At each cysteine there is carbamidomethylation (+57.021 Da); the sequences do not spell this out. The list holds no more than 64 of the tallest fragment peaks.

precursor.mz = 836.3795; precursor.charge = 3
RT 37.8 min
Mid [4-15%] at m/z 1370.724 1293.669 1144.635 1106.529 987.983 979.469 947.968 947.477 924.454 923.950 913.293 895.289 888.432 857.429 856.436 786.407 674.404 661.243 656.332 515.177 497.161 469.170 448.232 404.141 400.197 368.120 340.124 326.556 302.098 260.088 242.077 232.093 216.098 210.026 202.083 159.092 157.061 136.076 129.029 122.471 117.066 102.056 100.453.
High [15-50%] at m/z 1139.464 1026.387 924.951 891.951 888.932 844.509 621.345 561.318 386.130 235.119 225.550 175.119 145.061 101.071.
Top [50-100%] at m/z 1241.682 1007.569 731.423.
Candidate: SGSGDEQAGM(ox)NSEPHYLGILCIR
Match confidence: near certain
Close rivals: -
PTMs: oxidation on M10
Elemental formula: C103H163N31O38S2
Monoisotopic mass: 2506.1217 Da
Mass error: -2.0 ppm
Bond coverage: 17 of 22
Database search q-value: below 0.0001
Order not shown by the fragments: S1-G2, G4-D5, G9-M10, N11-S12, C21-I22
Assigned peaks: 101.071 Imm-Q, 102.056 Imm-E, 117.066 a_2, 136.076 Imm-Y, 145.061 b_2, 175.119 y_1, 202.083 int NS, 232.093 b_3, 235.119 int PH, 242.077 int SGD-H2O, 260.088 int SGD, 302.098 int GDE, 386.130 b_5-H2O, 404.141 b_5, 448.232 y_3, 515.177 b_6-H2O, 561.318 y_4, 621.345 y_10 2+, 661.243 b_7, 674.404 y_5, 731.423 y_6, 786.407 y_13 2+, 844.509 y_7, 856.436 y_15-CH4SO 2+, 888.432 y_15 2+, 888.932 y_15 2+ isotope, 891.951 y_16-CH4SO 2+, 923.950 y_16 2+, 924.454 y_16 2+ isotope, 924.951 y_16 2+ 2nd isotope, 979.469 y_17-NH3 2+, 987.983 y_17 2+, 1007.569 y_8, 1144.635 y_9, 1241.682 y_10, 1370.724 y_11

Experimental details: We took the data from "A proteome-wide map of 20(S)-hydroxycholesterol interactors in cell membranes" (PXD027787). The origin of the sample is Mus musculus. Experimental condition: strain: NIH3T3; material: cell lysate; extract: biotinylated 20(S)-hydroxycholesterol probe pulldown. The protein sample was treated with trypsin for digestion. The peptide ions were fragmented by HCD.